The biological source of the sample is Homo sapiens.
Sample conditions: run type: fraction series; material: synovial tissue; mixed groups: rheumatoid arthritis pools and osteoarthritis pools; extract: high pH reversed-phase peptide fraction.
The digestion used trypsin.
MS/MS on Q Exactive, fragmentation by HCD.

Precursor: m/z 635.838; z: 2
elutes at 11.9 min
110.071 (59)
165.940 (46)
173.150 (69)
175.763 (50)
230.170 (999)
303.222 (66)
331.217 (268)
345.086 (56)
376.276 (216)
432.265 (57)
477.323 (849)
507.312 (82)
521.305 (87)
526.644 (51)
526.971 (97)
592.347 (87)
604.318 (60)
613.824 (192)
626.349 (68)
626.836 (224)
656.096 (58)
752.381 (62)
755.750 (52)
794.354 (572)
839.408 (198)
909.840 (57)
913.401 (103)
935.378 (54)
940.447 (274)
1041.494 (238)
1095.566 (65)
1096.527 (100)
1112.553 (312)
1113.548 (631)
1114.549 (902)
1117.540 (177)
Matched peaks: 376.276 -> y1; 477.323 -> y2; 592.347 -> y3; 752.381 -> y4; 839.408 -> y5; 940.447 -> y6; 331.217 -> b1; 432.265 -> b2; 794.354 -> b5; 303.222 -> a1; 626.836 -> p-H2O 2+; 230.170 -> whole tag
First choice: (+229.16)-TTSC(+57.02)DTK(+229.16), high
Formula: C46[13C]8H93N11[15N]2O19S | Calculated monoisotopic mass: 1269.6640 Da | Bond coverage: 6 of 6 | From protein: C-type mannose receptor 2 (MRC2, Q9UBG0) | Taxon: Homo sapiens | Observed mass: 1269.661 Da